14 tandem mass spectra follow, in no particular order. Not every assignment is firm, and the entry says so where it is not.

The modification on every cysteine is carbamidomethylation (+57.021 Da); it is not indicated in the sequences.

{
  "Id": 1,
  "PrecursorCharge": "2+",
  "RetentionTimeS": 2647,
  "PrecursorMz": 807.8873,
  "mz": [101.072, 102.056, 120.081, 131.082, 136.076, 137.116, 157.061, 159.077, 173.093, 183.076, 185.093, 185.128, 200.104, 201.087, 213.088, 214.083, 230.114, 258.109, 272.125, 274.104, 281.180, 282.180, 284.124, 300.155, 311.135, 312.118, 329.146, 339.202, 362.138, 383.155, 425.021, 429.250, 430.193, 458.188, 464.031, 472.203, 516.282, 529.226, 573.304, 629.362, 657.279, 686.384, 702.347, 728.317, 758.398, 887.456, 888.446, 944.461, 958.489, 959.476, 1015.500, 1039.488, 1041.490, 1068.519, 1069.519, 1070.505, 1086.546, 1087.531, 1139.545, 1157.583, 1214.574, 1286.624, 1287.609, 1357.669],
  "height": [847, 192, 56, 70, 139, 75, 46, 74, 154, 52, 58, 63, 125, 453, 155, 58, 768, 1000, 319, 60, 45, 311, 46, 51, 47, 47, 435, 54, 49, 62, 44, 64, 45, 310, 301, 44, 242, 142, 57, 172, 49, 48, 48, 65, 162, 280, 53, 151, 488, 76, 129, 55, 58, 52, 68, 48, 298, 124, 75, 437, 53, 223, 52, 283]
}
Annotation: 1086.546 [y9], 1157.583 [y10 +A], 1286.624 [y11 +E], 1357.669 [y12 +A], 258.109 [b3 +GAE], 329.146 [b4 +A], 458.188 [b5 +E], 529.226 [b6 +A], 1068.519 [y9-H2O], 1069.519 [y9-NH3], 311.135 [b4-H2O], 101.072 [a2], 230.114 [a3], 430.193 [a5], 173.093 [internal AE-CO], 183.076 [internal AE-H2O], 201.087 [internal AE], 272.125 [internal AEA], 102.056 [Imm-E]
Candidate peptides:
- GAEAEAR[Deamidated]SSTHGRER	40%
Precursor neutral mass: 1613.760 Da

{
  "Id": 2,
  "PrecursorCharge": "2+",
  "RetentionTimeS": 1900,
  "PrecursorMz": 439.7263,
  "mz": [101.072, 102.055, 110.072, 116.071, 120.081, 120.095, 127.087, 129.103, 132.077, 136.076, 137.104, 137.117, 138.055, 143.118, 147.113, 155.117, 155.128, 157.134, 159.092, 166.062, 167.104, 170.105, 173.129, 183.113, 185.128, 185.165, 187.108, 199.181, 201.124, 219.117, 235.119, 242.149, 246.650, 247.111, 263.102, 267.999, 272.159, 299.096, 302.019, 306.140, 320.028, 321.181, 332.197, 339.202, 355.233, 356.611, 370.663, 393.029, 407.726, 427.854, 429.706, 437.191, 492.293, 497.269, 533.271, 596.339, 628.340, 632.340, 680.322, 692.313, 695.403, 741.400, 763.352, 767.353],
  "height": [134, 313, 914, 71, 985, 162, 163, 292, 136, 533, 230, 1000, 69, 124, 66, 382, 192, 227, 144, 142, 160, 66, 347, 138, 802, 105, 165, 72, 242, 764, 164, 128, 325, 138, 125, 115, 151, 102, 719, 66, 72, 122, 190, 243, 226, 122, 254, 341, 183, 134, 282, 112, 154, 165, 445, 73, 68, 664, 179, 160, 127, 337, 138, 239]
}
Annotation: 185.128 [y1 +R[Label:13C(6)15N(4)]], 533.271 [y4 +SFN], 632.340 [y5 +V], 247.111 [b2 +M[Oxidation]V], 183.113 [b2-CH4SO], 219.117 [a2], 407.726 [precursor-CH4SO²⁺], 120.081 [Imm-F]
Candidate peptides:
- M[Oxidation]VVSFNR[Label:13C(6)15N(4)]	95%
Modifications: oxidation on M1 and a heavy SILAC label on R7
Elemental formula: C31[13C]6H61N7[15N]4O11S
Calculated monoisotopic mass: 877.4355 Da
Precursor mass error: +2.8 ppm
Bond coverage: 3 of 6
Precursor neutral mass: 877.438 Da

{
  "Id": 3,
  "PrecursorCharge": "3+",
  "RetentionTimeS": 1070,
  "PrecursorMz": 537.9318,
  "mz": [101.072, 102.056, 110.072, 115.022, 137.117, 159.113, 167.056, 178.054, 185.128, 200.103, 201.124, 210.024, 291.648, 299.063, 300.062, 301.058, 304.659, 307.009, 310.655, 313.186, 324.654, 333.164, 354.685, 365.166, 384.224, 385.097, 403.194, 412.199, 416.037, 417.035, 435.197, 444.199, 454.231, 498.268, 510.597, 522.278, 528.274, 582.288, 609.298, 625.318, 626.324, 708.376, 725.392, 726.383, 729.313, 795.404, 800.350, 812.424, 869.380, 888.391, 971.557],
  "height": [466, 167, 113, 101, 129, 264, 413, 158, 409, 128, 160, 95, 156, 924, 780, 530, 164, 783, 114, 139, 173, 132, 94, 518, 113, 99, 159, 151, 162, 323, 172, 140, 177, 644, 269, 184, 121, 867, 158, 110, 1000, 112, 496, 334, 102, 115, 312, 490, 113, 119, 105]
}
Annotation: 185.128 [y1 +R[Label:13C(6)15N(4)]], 313.186 [y2 +Q], 384.224 [y3 +A], 498.268 [y4 +N], 626.324 [y5 +Q], 725.392 [y6 +V], 812.424 [y7 +S], 454.231 [b4], 582.288 [b5 +Q], 291.648 [b5²⁺], 729.313 [b6 +M[Oxidation]], 365.166 [b6²⁺], 800.350 [b7 +A], 444.199 [b8²⁺ +S], 609.298 [y5-NH3], 708.376 [y6-NH3], 354.685 [y6-NH3²⁺], 795.404 [y7-NH3], 869.380 [b8-H2O], 435.197 [b8-H2O²⁺], 200.103 [internal AQ], 101.072 [Imm-Q], 102.056 [Imm-E]
Candidate peptides:
- SR[Label:13C(6)15N(4)]AEQM[Oxidation]ASVQNAQR[Label:13C(6)15N(4)]	99%
Modifications: a heavy SILAC label on R2, oxidation on M6 and a heavy SILAC label on R14
Elemental formula: C49[13C]12H106N16[15N]8O24S
Calculated monoisotopic mass: 1610.7698 Da
Precursor mass error: +2.3 ppm
Bond coverage: 10 of 13
Precursor neutral mass: 1610.774 Da

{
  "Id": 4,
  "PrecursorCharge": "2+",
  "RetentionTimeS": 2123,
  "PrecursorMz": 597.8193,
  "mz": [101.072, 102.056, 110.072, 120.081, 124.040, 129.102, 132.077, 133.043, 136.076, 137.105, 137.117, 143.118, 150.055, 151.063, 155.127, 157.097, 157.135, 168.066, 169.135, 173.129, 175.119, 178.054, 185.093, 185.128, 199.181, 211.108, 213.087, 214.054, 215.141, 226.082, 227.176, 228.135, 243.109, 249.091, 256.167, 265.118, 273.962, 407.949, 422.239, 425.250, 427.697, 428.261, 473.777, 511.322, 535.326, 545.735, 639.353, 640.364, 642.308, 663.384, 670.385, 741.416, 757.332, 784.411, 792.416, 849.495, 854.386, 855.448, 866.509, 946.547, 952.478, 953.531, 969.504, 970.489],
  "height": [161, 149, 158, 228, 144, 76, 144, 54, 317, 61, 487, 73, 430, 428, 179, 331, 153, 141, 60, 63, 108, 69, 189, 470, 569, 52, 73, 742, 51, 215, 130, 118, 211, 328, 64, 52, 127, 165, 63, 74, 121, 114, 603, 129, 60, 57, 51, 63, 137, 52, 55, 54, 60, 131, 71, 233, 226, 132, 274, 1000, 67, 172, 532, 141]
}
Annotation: 155.127 [y1 +K[Label:13C(6)15N(2)]], 639.353 [y5], 849.495 [y7 +PI], 425.250 [y7²⁺], 946.547 [y8 +P], 473.777 [y8²⁺], 249.091 [b2 +TM[Oxidation]], 137.117 [y1-H2O], 185.093 [b2-CH4SO], 422.239 [internal PPIN], 535.326 [internal PPINL], 663.384 [internal PPINLQ], 101.072 [Imm-Q], 102.056 [Imm-E]
Candidate peptides:
- TM[Oxidation]PPINLQEK[Label:13C(6)15N(2)]	40%
Precursor neutral mass: 1193.624 Da

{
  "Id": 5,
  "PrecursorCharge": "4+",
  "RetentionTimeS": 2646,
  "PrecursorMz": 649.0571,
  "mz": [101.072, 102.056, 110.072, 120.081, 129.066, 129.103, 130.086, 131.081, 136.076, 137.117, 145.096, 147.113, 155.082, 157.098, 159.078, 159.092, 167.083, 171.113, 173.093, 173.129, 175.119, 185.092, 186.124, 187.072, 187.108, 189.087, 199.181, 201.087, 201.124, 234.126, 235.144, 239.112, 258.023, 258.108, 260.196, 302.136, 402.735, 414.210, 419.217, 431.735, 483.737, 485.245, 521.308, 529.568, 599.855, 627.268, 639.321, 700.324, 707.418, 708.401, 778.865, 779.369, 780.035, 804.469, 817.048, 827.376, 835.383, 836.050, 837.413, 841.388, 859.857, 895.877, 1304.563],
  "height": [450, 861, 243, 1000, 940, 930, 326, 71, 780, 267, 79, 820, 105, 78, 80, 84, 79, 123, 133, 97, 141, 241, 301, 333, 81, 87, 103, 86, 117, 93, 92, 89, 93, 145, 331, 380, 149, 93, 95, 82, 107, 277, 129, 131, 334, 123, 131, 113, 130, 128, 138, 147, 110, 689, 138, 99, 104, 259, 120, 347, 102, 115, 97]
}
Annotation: 147.113 [y1 +K], 260.196 [y2 +L], 521.308 [y4 +NF], 707.418 [y6 +SV], 804.469 [y7 +P], 402.735 [y7²⁺], 778.865 [y15²⁺], 779.369 [y23³⁺], 841.388 [y25³⁺ +GE], 129.066 [b2 +AG], 258.108 [b3 +E], 485.245 [b5 +AR], 639.321 [b7 +PG], 837.413 [b9 +PT], 419.217 [b9²⁺], 129.103 [y1-H2O], 130.086 [y1-NH3], 234.126 [b5-H2O²⁺], 101.072 [a2], 131.081 [internal SA-CO], 145.096 [internal TA-CO], 155.082 [internal PG], 157.098 [internal PS-CO], 159.078 [internal SA], 167.083 [internal PS-H2O], 173.093 [internal TA], 185.092 [internal PS], 187.072 [internal GE], 187.108 [internal SV], 201.087 [internal EA], 302.136 [internal TAE], 414.210 [internal GEAR], 102.056 [Imm-E], 120.081 [Imm-F]
Candidate peptides:
- AGEARPGPTAESASGPSEDPSVNFLK plus a sodium ion in place of a proton (+21.982 Da), site not determined	40%
Precursor neutral mass: 2592.199 Da

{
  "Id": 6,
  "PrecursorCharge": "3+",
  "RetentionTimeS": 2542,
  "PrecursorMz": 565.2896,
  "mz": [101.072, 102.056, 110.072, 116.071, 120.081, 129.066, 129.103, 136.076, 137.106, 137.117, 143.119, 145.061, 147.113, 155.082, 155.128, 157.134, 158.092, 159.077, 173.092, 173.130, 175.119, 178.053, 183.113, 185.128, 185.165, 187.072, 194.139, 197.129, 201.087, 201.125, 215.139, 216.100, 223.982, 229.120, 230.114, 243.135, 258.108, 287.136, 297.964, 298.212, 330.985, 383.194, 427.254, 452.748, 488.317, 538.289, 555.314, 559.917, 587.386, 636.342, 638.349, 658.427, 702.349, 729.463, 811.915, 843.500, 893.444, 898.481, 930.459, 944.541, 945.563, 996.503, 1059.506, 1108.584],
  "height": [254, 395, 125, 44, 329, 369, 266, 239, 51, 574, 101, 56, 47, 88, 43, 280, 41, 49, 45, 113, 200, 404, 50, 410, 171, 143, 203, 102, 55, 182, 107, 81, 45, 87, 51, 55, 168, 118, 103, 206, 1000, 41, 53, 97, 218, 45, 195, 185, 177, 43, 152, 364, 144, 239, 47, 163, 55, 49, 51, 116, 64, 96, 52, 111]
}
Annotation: 185.128 [y1 +R[Label:13C(6)15N(4)]], 298.212 [y2 +L], 427.254 [y3 +E], 555.314 [y4 +Q], 702.349 [y5 +M[Oxidation]], 930.459 [y7 +EV], 1059.506 [y8 +E], 811.915 [y14²⁺], 129.066 [b2 +AG], 258.108 [b3 +E], 893.444 [b9], 538.289 [y4-NH3], 638.349 [y5-CH4SO], 1108.584 [y9-CH4SO], 101.072 [a2], 230.114 [a3], 102.056 [Imm-E]
Candidate peptides:
- AGEAGK[Label:13C(6)15N(2)]LEEVM[Oxidation]QELR[Label:13C(6)15N(4)]	99%
Modifications: a heavy SILAC label on K6, oxidation on M11 and a heavy SILAC label on R15
Elemental formula: C57[13C]12H118N14[15N]6O26S
Calculated monoisotopic mass: 1692.8472 Da
Precursor mass error: -0.1 ppm
Bond coverage: 11 of 14
Precursor neutral mass: 1692.847 Da

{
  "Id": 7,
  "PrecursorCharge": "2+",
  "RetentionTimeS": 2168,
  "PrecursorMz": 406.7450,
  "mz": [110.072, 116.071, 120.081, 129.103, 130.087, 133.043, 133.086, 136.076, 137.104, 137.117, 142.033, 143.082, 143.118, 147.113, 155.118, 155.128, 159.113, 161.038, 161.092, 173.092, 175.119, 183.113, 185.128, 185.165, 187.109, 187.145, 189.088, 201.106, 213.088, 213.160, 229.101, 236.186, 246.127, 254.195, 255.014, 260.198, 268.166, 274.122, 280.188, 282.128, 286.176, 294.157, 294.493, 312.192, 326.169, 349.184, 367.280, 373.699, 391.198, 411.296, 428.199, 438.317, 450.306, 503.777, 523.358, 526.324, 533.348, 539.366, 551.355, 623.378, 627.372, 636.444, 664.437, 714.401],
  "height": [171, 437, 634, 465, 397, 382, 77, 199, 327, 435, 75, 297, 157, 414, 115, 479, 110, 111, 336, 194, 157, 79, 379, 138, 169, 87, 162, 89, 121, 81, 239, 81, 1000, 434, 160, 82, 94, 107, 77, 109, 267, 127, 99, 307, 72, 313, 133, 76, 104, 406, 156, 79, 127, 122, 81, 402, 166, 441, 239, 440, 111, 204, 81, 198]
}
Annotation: 155.128 [y1 +K[Label:13C(6)15N(2)]], 254.195 [y2 +V], 367.280 [y3 +I], 438.317 [y4 +A], 539.366 [y5 +T], 274.122 [b2 +CL], 137.117 [y1-H2O], 236.186 [y2-H2O], 428.199 [b4-H2O], 133.043 [a1], 246.127 [a2], 268.166 [internal LTA-H2O], 286.176 [internal LTA]
Candidate peptides:
- CLTAIVK[Label:13C(6)15N(2)]	99%
Modifications: a heavy SILAC label on K7
Elemental formula: C29[13C]6H65N7[15N]2O10S
Calculated monoisotopic mass: 811.4717 Da
Precursor mass error: +4.6 ppm
Bond coverage: 5 of 6
Precursor neutral mass: 811.475 Da

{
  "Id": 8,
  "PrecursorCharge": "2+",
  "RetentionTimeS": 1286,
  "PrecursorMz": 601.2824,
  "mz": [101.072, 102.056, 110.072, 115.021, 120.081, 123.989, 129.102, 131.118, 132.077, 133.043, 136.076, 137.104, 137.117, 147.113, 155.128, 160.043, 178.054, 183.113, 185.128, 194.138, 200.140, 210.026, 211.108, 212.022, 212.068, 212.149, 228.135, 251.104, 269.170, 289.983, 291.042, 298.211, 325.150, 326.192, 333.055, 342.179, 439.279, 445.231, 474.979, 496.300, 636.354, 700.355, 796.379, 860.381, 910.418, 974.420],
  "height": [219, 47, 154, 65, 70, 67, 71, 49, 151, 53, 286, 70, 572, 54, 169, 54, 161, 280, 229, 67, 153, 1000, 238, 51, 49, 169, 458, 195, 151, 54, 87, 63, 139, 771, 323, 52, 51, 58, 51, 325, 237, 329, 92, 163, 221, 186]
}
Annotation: 155.128 [y1 +K[Label:13C(6)15N(2)]], 212.149 [y2 +G], 269.170 [y3 +G], 326.192 [y4 +G], 439.279 [y5 +I], 496.300 [y6 +G], 700.355 [y8 +GM[Oxidation]], 860.381 [y9 +C], 974.420 [y10 +N], 228.135 [b2 +LN], 342.179 [b3 +N], 137.117 [y1-H2O], 194.138 [y2-H2O], 636.354 [y8-CH4SO], 211.108 [b2-NH3], 325.150 [b3-NH3], 200.140 [a2], 133.043 [Imm-C(cam)]
Candidate peptides:
- LNNCGM[Oxidation]GIGGGK[Label:13C(6)15N(2)]	99%
Modifications: oxidation on M6 and a heavy SILAC label on K12
Elemental formula: C40[13C]6H80N14[15N]2O17S2
Calculated monoisotopic mass: 1200.5471 Da
Precursor mass error: +2.6 ppm
Bond coverage: 9 of 11
Precursor neutral mass: 1200.550 Da

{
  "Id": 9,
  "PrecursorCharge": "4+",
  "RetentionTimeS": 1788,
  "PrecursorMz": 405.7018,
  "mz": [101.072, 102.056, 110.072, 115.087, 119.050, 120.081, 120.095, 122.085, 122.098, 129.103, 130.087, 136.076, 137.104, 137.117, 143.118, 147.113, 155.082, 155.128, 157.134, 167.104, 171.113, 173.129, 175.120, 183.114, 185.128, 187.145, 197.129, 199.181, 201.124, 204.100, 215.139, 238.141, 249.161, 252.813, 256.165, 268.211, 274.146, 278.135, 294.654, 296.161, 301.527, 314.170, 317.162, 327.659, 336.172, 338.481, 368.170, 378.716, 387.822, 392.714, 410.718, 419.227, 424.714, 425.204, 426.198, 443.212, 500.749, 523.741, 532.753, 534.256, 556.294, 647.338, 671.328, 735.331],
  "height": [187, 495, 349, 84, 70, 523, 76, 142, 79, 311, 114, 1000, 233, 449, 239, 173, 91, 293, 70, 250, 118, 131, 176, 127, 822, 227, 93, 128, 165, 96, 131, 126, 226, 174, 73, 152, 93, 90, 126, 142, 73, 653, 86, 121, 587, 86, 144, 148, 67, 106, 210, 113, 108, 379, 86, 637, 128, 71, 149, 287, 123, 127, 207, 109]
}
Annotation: 185.128 [y1 +R[Label:13C(6)15N(4)]], 314.170 [y2 +E], 443.212 [y3 +E], 556.294 [y4 +L], 671.328 [y5 +D], 336.172 [y5²⁺], 294.654 [b5²⁺], 735.331 [b6 +M[Oxidation]], 368.170 [b6²⁺], 424.714 [b7²⁺ +I], 317.162 [b8³⁺ +T], 532.753 [b9²⁺ +D], 296.161 [y2-H2O], 425.204 [y3-H2O], 523.741 [b9-H2O²⁺], 102.056 [Imm-E], 110.072 [Imm-H]
Candidate peptides:
- NK[Label:13C(6)15N(2)]HEAM[Oxidation]ITDLEER[Label:13C(6)15N(4)]	99%
Modifications: a heavy SILAC label on K2, oxidation on M6 and a heavy SILAC label on R13
Elemental formula: C53[13C]12H108N14[15N]6O25S
Calculated monoisotopic mass: 1618.7740 Da
Precursor mass error: +2.5 ppm
Bond coverage: 8 of 12
Precursor neutral mass: 1618.778 Da

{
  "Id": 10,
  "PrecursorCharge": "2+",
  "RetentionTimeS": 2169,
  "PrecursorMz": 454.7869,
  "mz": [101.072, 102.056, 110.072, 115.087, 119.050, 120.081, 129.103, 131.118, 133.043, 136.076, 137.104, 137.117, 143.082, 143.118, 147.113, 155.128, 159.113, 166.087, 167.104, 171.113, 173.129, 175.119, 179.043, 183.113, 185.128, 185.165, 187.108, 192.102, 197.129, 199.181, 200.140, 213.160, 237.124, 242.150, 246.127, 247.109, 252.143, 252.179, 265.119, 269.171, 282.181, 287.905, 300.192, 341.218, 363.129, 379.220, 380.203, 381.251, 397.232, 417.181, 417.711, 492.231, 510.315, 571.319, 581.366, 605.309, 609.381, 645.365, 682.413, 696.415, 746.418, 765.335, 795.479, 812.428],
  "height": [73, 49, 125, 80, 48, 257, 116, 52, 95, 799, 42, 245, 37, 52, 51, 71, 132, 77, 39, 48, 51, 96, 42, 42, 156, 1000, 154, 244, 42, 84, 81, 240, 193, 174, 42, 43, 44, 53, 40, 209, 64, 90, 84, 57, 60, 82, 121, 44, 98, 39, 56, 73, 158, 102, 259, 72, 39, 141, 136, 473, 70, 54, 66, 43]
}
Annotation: 155.128 [y1 +K[Label:13C(6)15N(2)]], 269.171 [y2 +N], 397.232 [y3 +Q], 510.315 [y4 +L], 609.381 [y5 +V], 696.415 [y6 +S], 795.479 [y7 +V], 213.160 [b2 +LV], 300.192 [b3 +S], 137.117 [y1-H2O], 252.143 [y2-NH3], 379.220 [y3-H2O], 380.203 [y3-NH3], 282.181 [b3-H2O], 381.251 [b4-H2O], 185.165 [a2], 341.218 [internal VLQ], 101.072 [Imm-Q]
Candidate peptides:
- LVSVLQNK[Label:13C(6)15N(2)]	99%
Modifications: a heavy SILAC label on K8
Elemental formula: C34[13C]6H73N9[15N]2O12
Calculated monoisotopic mass: 907.5582 Da
Precursor mass error: +1.1 ppm
Bond coverage: 7 of 7
Precursor neutral mass: 907.559 Da

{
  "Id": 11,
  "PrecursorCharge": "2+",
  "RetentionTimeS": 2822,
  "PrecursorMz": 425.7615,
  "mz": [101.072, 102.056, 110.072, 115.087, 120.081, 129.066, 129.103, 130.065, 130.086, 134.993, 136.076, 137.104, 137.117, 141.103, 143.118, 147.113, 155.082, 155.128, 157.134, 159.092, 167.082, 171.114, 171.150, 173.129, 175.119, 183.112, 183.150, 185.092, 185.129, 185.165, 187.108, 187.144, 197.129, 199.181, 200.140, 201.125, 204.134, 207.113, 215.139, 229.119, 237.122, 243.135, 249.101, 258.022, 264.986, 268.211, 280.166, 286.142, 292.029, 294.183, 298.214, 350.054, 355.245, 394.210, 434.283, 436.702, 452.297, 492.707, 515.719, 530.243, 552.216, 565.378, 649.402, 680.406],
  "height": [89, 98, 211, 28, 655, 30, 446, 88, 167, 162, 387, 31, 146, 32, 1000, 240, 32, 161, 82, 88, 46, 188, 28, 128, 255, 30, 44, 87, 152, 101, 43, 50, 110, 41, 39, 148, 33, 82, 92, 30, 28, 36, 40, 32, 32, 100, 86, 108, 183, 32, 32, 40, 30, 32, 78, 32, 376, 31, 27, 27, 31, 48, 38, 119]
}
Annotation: 155.128 [y1 +K[Label:13C(6)15N(2)]], 268.211 [y2 +I], 355.245 [y3 +S], 452.297 [y4 +P], 565.378 [y5 +I], 680.406 [y6 +D], 171.114 [b2 +GL], 286.142 [b3 +D], 137.117 [y1-H2O], 434.283 [y4-H2O], 143.118 [a2]
Candidate peptides:
- GLDIPSIK[Label:13C(6)15N(2)]	99%
Modifications: a heavy SILAC label on K8
Elemental formula: C32[13C]6H67N7[15N]2O12
Calculated monoisotopic mass: 849.5051 Da
Precursor mass error: +3.9 ppm
Bond coverage: 6 of 7
Precursor neutral mass: 849.508 Da

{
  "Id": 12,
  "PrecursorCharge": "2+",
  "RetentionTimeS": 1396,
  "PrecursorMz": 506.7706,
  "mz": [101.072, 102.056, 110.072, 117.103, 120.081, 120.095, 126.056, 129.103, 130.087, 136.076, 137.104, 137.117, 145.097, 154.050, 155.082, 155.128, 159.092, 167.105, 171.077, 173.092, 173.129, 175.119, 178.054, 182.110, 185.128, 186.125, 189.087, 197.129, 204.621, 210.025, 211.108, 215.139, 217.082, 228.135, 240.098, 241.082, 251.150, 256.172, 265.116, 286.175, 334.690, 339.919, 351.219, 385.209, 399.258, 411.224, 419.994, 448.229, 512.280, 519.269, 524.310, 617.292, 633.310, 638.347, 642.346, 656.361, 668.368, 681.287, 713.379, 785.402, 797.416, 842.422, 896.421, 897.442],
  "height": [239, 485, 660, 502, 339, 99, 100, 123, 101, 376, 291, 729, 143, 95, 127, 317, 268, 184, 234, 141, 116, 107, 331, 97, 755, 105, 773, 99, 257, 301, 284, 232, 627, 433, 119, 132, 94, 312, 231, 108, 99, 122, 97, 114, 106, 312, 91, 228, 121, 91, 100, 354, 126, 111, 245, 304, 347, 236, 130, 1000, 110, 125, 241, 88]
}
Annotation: 185.128 [y1 +R[Label:13C(6)15N(4)]], 286.175 [y2 +T], 399.258 [y3 +L], 656.361 [y5 +QE], 785.402 [y6 +E], 228.135 [b2 +VQ], 638.347 [y5-H2O], 896.421 [y7-NH3], 448.229 [y7-H2O²⁺], 211.108 [b2-NH3], 101.072 [Imm-Q], 102.056 [Imm-E]
Candidate peptides:
- VQEQELTR[Label:13C(6)15N(4)]	99%
Modifications: a heavy SILAC label on R8
Elemental formula: C35[13C]6H71N9[15N]4O16
Calculated monoisotopic mass: 1011.5224 Da
Precursor mass error: +4.1 ppm
Bond coverage: 5 of 7
Precursor neutral mass: 1011.527 Da

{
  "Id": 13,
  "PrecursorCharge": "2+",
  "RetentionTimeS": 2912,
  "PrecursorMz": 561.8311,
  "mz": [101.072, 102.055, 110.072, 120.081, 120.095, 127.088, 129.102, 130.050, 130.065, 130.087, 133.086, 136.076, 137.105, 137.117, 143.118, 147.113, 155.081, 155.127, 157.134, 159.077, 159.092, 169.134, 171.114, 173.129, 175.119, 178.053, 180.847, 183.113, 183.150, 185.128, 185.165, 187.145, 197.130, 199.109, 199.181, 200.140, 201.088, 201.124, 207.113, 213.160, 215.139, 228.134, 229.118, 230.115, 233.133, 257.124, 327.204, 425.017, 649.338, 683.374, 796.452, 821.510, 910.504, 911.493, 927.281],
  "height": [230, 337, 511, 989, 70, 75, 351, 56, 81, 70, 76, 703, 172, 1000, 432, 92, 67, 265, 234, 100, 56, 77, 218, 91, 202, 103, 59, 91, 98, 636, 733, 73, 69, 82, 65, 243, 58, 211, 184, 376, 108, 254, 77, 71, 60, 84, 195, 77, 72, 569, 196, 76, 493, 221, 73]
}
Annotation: 185.128 [y1 +R[Label:13C(6)15N(4)]], 683.374 [y6], 796.452 [y7 +L], 910.504 [y8 +N], 213.160 [b2 +VL], 327.204 [b3 +N], 185.165 [a2], 257.124 [internal GQA], 101.072 [Imm-Q], 102.055 [Imm-E]
Candidate peptides:
- VLNLGQALER[Label:13C(6)15N(4)]	65%
Precursor neutral mass: 1121.648 Da

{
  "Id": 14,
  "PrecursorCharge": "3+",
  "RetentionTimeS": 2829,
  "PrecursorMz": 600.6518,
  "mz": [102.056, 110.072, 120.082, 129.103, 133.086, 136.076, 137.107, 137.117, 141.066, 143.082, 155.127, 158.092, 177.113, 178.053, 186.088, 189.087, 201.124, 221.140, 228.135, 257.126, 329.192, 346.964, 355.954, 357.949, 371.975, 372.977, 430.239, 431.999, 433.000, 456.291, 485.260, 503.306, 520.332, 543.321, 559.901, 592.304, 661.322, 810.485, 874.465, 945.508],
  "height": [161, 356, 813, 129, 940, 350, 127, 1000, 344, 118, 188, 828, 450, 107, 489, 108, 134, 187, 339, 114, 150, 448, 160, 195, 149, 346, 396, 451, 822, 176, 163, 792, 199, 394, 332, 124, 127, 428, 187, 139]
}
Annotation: 155.127 [y1 +K[Label:13C(6)15N(2)]], 329.192 [y3 +SS], 430.239 [y4 +T], 543.321 [y5 +L], 945.508 [y9], 186.088 [b2 +NA], 257.126 [b3 +A], 137.117 [y1-H2O], 158.092 [a2], 102.056 [Imm-E], 120.082 [Imm-F]
Candidate peptides:
- NAASFK[Label:13C(6)15N(2)]EVSDSLLTSSK[Label:13C(6)15N(2)]	90%
Modifications: a heavy SILAC label on K6 and a heavy SILAC label on K17
Elemental formula: C64[13C]12H126N16[15N]4O29
Calculated monoisotopic mass: 1798.9284 Da
Precursor mass error: +2.9 ppm
Bond coverage: 7 of 16
Precursor neutral mass: 1798.934 Da

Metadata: The study looks for host proteins near annexin A3 (ANXA3) in hepatitis C virus-infected hepatoma cells, using BioID2 proximity labeling with SILAC quantification. ANXA3-BioID2 or BioID2-only cells, HCV-infected or uninfected, were biotin-labeled. Experimental condition: organism: Homo sapiens; hepatitis C virus; strain: Huh7.5; material: cell lysate streptavidin pull-down; extract: biotinylated proteins, streptavidin enrichment, in-gel trypsin digest. Proteolysis: trypsin. Instrument and fragmentation method: Q Exactive, HCD.